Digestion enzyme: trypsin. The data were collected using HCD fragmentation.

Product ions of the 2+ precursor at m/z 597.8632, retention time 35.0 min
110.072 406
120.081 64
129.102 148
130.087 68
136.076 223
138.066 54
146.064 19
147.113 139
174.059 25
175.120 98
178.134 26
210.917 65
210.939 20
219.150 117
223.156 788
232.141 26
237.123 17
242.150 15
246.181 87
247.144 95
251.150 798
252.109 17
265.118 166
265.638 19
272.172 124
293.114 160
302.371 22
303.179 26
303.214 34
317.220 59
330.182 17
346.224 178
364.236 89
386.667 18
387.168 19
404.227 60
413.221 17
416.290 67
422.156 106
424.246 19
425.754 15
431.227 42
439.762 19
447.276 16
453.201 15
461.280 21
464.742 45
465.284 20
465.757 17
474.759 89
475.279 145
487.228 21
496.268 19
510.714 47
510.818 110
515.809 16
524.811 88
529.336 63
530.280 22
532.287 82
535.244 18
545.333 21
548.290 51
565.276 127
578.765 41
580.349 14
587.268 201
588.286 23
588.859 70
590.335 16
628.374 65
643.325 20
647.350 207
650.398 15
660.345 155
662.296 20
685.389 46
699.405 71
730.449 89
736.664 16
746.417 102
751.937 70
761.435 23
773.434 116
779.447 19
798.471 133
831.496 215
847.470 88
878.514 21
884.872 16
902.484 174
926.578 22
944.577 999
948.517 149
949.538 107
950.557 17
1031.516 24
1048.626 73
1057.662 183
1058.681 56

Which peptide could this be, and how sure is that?
1. HILTGKEVAVK (0.99)

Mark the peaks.
110.072 imm H, 129.102 y_1-H2O, 130.087 y_1-NH3, 147.113 y_1, 223.156 a_2, 246.181 y_2, 251.150 b_2, 317.220 y_3, 346.224 b_3-H2O, 364.236 b_3, 416.290 y_4, 439.762 b_8++, 447.276 b_4-H2O, 465.284 b_4, 475.279 b_9++, 515.809 b_10-H2O++, 524.811 b_10++, 529.336 y_10++, 545.333 y_5, 588.859 prec-H2O++, 650.398 b_6, 730.449 y_7, 761.435 b_7-H2O, 779.447 b_7, 831.496 y_8, 878.514 b_8, 926.578 y_9-H2O, 944.577 y_9, 949.538 b_9, 1048.626 b_10, 1057.662 y_10

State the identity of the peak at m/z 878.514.
That's b_8 at m/z 878.514, in other words the first 8 residues (HILTGKEV), charge 1+.

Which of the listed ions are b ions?
b2, b3, b4, b6, b7, b8, b9 and b10.